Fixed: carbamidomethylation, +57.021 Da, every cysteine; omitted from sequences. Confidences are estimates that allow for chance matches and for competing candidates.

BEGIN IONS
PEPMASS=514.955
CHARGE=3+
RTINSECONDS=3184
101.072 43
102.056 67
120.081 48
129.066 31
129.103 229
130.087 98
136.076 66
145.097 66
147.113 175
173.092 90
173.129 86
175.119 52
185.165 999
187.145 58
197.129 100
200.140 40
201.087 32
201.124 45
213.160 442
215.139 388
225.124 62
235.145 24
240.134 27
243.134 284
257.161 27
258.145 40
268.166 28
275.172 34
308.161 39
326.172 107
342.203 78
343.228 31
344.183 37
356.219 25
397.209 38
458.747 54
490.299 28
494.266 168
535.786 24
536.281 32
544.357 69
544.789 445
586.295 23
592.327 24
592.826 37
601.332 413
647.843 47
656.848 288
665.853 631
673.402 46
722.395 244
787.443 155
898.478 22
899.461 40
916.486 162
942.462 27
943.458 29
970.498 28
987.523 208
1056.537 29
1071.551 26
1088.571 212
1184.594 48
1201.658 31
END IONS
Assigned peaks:
mz,ion
147.113,y1
275.172,y2
544.357,y4
673.402,y5
787.443,y6
916.486,y7
458.747,y7^2
987.523,y8
494.266,y8^2
1088.571,y9
544.789,y9^2
1201.658,y10
601.332,y10^2
665.853,y11^2
722.395,y12^2
213.160,b2
342.203,b3
129.103,y1-18
130.087,y1-17
257.161,y2-18
258.145,y2-17
898.478,y7-18
899.461,y7-17
970.498,y8-17
1071.551,y9-17
535.786,y9-18^2
536.281,y9-17^2
592.327,y10-18^2
656.848,y11-18^2
185.165,a2
145.097,internal-TA-28
173.092,internal-TA
187.145,internal-LT-28
197.129,internal-LT-18
201.087,internal-AE
215.139,internal-LT
225.124,internal-LE-18
243.134,internal-LE
326.172,internal-ELT-18
344.183,internal-ELT
356.219,internal-LEL
101.072,Imm-Q
102.056,Imm-E
ID: VLELTAENERLQK (near certain, 99%)
Chemical formula: C66H115N19O23 | Calculated monoisotopic mass: 1541.8413 Da | Backbone bonds with an ion: 11 of 12 | From protein: CCAAT/enhancer-binding protein beta (CEBPB, P17676) | Position in protein: 303-315 | Order not fixed by the main ion series: R10-L11

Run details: Sample from Homo sapiens. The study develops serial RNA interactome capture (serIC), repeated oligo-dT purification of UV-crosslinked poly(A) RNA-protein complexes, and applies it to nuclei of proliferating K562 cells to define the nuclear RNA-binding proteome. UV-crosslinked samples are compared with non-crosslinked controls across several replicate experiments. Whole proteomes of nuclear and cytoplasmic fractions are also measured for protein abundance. Sample conditions: strain: K562; material: nuclear fraction; extract: total protein; method: nanoLC-MS/MS Q Exactive Plus, data-dependent. Proteolysis: trypsin. Fragmentation: HCD.